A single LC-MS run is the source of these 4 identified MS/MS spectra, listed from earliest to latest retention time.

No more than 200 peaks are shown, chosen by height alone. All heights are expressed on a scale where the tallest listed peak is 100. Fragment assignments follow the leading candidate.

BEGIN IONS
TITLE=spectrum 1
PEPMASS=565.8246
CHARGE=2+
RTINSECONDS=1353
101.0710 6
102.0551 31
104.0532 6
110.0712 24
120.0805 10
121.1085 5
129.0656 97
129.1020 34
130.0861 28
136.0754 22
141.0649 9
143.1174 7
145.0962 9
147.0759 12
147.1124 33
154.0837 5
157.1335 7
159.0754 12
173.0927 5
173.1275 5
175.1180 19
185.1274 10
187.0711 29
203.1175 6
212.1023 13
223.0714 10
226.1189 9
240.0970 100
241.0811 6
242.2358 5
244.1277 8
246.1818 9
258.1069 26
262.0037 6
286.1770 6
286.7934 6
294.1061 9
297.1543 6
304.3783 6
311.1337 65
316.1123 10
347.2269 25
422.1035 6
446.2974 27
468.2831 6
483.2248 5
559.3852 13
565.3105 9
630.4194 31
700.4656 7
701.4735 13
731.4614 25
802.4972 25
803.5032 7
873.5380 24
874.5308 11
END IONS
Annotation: 147.1124 y1 +K, 246.1818 y2 +V, 347.2269 y3 +T, 446.2974 y4 +V, 559.3852 y5 +I, 630.4194 y6 +A, 731.4614 y7 +T, 802.4972 y8 +A, 873.5380 y9 +A, 258.1069 b2 +EQ, 129.1020 y1-H2O, 130.0861 y1-NH3, 240.0970 b2-H2O, 241.0811 b2-NH3, 311.1337 b3-H2O, 483.2248 b5-H2O, 102.0551 a1, 145.0962 int(AT-CO), 157.1335 int(AI-CO), 173.0927 int(AT), 185.1274 int(AI), 226.1189 int(AAT-H2O), 244.1277 int(AAT), 286.1770 int(TAI), 101.0710 immonium Q, 803.5032 y8 iso1
Peptide call: EQAATAIVTVK (confident)
Monoisotopic mass: 1129.6343 Da; Share of listed intensity explained: 59%

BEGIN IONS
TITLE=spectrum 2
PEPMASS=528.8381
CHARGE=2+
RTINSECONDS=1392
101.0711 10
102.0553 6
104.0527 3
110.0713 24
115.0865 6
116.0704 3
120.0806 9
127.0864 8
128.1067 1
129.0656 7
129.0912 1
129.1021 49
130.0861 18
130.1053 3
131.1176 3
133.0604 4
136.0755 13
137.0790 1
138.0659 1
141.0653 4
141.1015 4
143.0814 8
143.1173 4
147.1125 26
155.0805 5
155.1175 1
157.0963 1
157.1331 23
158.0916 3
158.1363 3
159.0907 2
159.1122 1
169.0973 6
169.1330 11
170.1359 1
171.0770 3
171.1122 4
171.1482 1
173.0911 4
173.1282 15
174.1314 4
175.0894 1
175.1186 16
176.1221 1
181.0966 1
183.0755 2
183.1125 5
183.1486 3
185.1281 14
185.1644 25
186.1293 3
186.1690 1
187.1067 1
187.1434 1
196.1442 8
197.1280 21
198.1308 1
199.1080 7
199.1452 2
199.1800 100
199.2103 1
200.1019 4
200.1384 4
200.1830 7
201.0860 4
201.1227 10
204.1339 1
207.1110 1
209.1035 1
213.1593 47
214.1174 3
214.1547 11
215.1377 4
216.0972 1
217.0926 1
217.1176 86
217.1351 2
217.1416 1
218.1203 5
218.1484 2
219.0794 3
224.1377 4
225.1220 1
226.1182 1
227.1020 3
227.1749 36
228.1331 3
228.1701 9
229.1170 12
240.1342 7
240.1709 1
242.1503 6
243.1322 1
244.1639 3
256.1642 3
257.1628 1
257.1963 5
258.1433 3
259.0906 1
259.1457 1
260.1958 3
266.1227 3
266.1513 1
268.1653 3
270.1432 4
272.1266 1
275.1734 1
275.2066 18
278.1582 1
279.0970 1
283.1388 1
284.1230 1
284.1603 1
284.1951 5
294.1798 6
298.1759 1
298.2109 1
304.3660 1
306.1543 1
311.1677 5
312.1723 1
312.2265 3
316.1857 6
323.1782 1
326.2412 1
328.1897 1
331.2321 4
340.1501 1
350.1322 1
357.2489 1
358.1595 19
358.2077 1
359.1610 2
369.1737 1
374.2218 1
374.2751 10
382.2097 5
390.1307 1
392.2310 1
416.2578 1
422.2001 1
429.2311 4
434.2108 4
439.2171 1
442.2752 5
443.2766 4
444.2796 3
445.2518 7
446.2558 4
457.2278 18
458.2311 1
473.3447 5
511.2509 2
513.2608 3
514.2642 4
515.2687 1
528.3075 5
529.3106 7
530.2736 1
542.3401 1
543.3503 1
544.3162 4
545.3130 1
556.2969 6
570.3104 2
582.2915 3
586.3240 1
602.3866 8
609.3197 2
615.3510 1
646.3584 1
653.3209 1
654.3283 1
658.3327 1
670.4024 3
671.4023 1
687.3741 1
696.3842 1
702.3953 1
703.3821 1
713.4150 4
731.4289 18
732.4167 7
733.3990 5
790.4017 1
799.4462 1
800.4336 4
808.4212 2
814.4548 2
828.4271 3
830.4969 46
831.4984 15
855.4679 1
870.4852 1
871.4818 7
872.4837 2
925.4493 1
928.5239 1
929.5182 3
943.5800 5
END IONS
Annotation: 147.1125 y1 +K, 275.2066 y2 +K, 374.2751 y3 +V, 473.3447 y4 +V, 602.3866 y5 +E, 731.4289 y6 +E, 830.4969 y7 +V, 943.5800 y8 +I, 227.1749 b2 +LI, 326.2412 b3 +V, 129.1021 y1-H2O, 130.0861 y1-NH3, 257.1963 y2-H2O, 357.2489 y3-NH3, 713.4150 y6-H2O, 199.1800 a2, 340.1501 int(VEE-H2O), 358.1595 int(VEE), 457.2278 int(VEEV), 102.0553 immonium E, 130.1053 y1-H2O iso1, 359.1610 int(VEE) iso1, 458.2311 int(VEEV) iso1, 831.4984 y7 iso1
Peptide call: LIVEEVVKK (confident)
Monoisotopic mass: 1055.6590 Da; Share of listed intensity explained: 35%

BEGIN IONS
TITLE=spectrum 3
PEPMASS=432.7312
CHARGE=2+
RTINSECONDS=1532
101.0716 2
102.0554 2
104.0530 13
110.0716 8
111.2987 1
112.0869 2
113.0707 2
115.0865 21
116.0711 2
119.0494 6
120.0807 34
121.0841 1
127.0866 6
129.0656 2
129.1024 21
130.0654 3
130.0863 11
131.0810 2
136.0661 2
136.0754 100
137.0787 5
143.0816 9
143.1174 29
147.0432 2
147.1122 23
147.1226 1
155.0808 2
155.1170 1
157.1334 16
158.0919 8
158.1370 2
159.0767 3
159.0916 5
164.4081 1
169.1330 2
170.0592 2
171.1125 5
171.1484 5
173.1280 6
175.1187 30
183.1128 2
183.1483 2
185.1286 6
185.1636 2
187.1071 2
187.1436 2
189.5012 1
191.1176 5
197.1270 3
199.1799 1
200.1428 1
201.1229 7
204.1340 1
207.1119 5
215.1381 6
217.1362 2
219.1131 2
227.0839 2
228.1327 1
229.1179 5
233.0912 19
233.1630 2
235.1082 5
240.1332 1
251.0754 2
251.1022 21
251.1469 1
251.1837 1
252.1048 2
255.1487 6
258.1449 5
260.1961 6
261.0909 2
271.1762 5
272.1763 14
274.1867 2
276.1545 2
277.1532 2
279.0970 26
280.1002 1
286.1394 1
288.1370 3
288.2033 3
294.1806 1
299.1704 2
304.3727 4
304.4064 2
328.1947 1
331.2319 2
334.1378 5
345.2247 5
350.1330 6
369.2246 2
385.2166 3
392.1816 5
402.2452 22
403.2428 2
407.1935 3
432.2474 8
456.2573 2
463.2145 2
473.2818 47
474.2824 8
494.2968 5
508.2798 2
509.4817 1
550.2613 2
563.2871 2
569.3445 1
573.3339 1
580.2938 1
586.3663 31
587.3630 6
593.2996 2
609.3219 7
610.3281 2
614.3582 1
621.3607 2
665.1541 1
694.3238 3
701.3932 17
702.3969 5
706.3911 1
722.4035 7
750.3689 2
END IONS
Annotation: 175.1187 y1 +R, 288.2033 y2 +L, 345.2247 y3 +G, 402.2452 y4 +G, 473.2818 y5 +A, 586.3663 y6 +L, 279.0970 b2 +DY, 392.1816 b3 +L, 463.2145 b4 +A, 158.0919 y1-NH3, 271.1762 y2-NH3, 328.1947 y3-NH3, 385.2166 y4-NH3, 456.2573 y5-NH3, 569.3445 y6-NH3, 251.1022 a2, 101.0716 int(AG-CO), 129.0656 int(AG), 143.1174 int(GL-CO), 157.1334 int(LA-CO), 171.1125 int(GL), 185.1286 int(LA), 228.1327 int(GGL), 277.1532 int(YL), 299.1704 int(LAGG), 112.0869 immonium R-NH3, 136.0754 immonium Y, 137.0787 immonium Y iso1, 158.1370 int(LA-CO) iso1, 252.1048 a2 iso1, 280.1002 b2 iso1, 474.2824 y5 iso1
Peptide call: DYLAGGLR (fairly confident)
Monoisotopic mass: 863.4501 Da; Share of listed intensity explained: 48%

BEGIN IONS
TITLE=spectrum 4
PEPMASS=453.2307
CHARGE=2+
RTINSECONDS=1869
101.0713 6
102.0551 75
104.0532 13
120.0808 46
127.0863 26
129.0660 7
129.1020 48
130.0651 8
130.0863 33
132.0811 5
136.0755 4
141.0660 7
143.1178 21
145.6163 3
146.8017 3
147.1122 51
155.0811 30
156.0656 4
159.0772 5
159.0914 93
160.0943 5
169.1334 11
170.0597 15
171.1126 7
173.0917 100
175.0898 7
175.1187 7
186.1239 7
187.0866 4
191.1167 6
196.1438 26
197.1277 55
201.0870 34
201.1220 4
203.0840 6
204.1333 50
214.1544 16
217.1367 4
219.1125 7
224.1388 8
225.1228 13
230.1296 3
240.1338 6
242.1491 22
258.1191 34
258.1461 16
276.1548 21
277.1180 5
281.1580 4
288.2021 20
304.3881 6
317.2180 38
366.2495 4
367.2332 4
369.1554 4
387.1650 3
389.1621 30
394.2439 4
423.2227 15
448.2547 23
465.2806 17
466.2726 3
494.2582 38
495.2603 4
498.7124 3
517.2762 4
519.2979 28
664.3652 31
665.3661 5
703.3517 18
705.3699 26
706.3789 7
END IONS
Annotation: 147.1122 y1 +K, 204.1333 y2 +G, 317.2180 y3 +I, 448.2547 y4 +M, 519.2979 y5 +A, 705.3699 y6 +W, 201.0870 b2 +AE, 387.1650 b3 +W, 129.1020 y1-H2O, 130.0863 y1-NH3, 186.1239 y2-H2O, 369.1554 b3-H2O, 173.0917 a2, 389.1621 int(WAM), 102.0551 immonium E, 104.0532 immonium M, 159.0914 immonium W, 160.0943 immonium W iso1, 706.3789 y6 iso1
Peptide call: AEWAMIGK (fairly confident)
Monoisotopic mass: 904.4477 Da; Share of listed intensity explained: 50%

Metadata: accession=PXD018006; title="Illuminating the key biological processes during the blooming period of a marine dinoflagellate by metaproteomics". Sample species: Prorocentrum donghaiense. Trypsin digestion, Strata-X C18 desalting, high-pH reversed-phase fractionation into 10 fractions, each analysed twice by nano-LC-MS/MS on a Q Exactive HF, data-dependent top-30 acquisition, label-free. The sample: material: cells (field phytoplankton); setting: coastal sea, dinoflagellate bloom area; extract: tryptic peptides, high-pH reversed-phase fraction. Digestion protease: trypsin. MS2 spectra: HCD, acquired on Q Exactive HF.